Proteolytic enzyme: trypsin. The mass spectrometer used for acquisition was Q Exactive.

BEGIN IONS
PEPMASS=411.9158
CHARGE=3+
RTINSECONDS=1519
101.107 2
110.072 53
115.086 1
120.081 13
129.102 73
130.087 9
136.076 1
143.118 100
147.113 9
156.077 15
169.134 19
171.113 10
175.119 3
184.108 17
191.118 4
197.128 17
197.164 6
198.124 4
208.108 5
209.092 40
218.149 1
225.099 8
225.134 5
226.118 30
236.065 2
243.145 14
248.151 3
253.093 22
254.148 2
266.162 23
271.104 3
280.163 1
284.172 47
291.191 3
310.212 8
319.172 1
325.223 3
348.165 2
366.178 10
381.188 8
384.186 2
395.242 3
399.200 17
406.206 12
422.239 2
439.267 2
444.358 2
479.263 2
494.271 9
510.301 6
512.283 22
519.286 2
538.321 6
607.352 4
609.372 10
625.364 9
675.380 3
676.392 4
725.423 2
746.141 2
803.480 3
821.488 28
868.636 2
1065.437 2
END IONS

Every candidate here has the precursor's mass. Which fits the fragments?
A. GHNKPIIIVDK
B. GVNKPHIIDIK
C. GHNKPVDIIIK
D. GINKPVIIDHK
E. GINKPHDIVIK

Option D, GINKPVIIDHK.

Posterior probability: 99%
What each peak is:
- 147.11: y_1 +K
- 284.17: y_2 +H
- 399.20: y_3 +D
- 512.28: y_4 +I
- 625.36: y_5 +I
- 821.49: y_7 +PV
- 171.11: b_2 +GI
- 510.30: b_5 +NKP
- 609.37: b_6 +V
- 129.10: y_1-H2O
- 130.09: y_1-NH3
- 266.16: y_2-H2O
- 381.19: y_3-H2O
- 494.27: y_4-H2O
- 607.35: y_5-H2O
- 803.48: y_7-H2O
- 395.24: b_4-H2O
- 198.12: b_4-H2O^2+
- 143.12: a_2
- 169.13: int. PV-CO
- 197.13: int. PV
- 225.10: int. DH-CO
- 243.15: int. NK
- 253.09: int. DH
- 310.21: int. PVI
- 325.22: int. KPV
- 366.18: int. IDH
- 439.27: int. NKPV
- 479.26: int. IIDH
- 538.32: int. PVIID
- 675.38: int. PVIIDH
- 101.11: immonium K
- 110.07: immonium H